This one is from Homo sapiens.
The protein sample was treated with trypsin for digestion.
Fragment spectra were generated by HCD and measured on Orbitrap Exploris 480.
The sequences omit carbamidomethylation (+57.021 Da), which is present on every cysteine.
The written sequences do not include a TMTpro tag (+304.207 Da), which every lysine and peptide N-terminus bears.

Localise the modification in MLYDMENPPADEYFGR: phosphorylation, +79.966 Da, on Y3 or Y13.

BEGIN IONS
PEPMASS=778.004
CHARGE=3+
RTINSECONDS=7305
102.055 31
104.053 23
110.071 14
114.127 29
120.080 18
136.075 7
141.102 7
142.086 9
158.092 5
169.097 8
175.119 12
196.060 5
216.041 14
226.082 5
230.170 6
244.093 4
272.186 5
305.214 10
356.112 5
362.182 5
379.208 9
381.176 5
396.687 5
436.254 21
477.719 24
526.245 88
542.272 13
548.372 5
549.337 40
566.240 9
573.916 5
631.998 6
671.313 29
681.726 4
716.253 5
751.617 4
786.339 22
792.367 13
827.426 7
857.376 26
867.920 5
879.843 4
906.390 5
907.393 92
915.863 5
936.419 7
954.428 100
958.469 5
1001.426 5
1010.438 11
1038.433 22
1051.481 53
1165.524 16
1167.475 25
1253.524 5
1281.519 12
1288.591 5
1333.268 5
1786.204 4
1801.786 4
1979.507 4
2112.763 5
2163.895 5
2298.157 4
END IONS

It is on Y3, making the peptide MLY(+79.97)DMENPPADEYFGR. Modification at Y3 explains y9++ at 526.245, b4 at 907.393 and y8 at 954.428; modification at Y13 does not.

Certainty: 99%
Peak labels: 102.055 (Imm-E), 104.053 (Imm-M), 120.080 (Imm-F), 136.075 (Imm-Y), 141.102 (internal PA-CO), 158.092 (y1-NH3), 169.097 (internal PA), 175.119 (y1), 216.041 (Imm-Y(ph)), 226.082 (internal EN-H2O), 244.093 (internal EN), 305.214 (whole tag), 362.182 (y3-NH3), 379.208 (y3), 381.176 (internal PPAD), 436.254 (b1), 477.719 (y8++), 526.245 (y9++), 542.272 (y4), 549.337 (b2), 671.313 (y5), 786.339 (y6), 792.367 (b3), 857.376 (y7), 907.393 (b4), 936.419 (y8-H2O), 954.428 (y8), 1010.438 (a5), 1038.433 (b5), 1051.481 (y9), 1165.524 (y10), 1167.475 (b6), 1253.524 (a7), 1281.519 (b7)